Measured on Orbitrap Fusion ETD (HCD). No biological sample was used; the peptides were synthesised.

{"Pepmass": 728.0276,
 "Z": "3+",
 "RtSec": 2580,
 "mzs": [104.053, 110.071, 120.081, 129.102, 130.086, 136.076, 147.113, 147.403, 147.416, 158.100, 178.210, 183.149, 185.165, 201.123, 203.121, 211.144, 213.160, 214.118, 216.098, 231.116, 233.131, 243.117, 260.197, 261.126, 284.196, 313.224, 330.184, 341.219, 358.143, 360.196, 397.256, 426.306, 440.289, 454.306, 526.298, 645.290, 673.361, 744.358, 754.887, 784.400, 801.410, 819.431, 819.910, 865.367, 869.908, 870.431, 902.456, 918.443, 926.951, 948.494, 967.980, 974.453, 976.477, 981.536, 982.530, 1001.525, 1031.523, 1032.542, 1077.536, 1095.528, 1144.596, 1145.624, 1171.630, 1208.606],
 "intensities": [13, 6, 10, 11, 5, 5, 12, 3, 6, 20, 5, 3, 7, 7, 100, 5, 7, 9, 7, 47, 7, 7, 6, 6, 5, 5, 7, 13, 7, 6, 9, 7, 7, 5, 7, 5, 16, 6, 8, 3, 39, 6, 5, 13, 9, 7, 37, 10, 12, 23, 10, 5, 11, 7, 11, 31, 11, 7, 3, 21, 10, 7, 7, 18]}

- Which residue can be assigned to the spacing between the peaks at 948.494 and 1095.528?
  The peaks are 147.034 apart, matching methionine (M) with oxidation with residue mass 147.035.

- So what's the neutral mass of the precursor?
  2181.061 Da; that is (m/z − 1.00728) times 3.

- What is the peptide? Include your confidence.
    MVVNTESNVLM[Oxidation]FQFEHIK: very high

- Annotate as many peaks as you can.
  - y1, 147.11
- y2, 260.20
- y3, 397.26
- y4, 526.30
- y5, 673.36
- y6, 801.41
- y7, 948.49
- y8, 1095.53
- y9, 1208.61
- y12++, 754.89
- y14++, 869.91
- y15++, 926.95
- y16++, 976.48
- b2, 231.12
- b3, 330.18
- b9, 974.45
- y1-H2O, 129.10
- y1-NH3, 130.09
- y6-NH3, 784.40
- y8-CH4SO, 1031.52
- y8-H2O, 1077.54
- y15-NH3++, 918.44
- y16-NH3++, 967.98
- a2, 203.12
- int. VL-CO, 185.17
- int. VL, 213.16
- int. VN, 214.12
- int. NT, 216.10
- int. LM[Oxidation]-CO, 233.13
- int. LM[Oxidation], 261.13
- int. VLM[Oxidation], 360.20
- Imm-M, 104.05
- Imm-H, 110.07
- Imm-F, 120.08
- y8-CH4SO isotope, 1032.54

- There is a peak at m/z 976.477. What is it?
  The identity of the m/z 976.477 peak is y16++: the last 16 residues (VNTESNVLMFQFEHIK), charge 2+.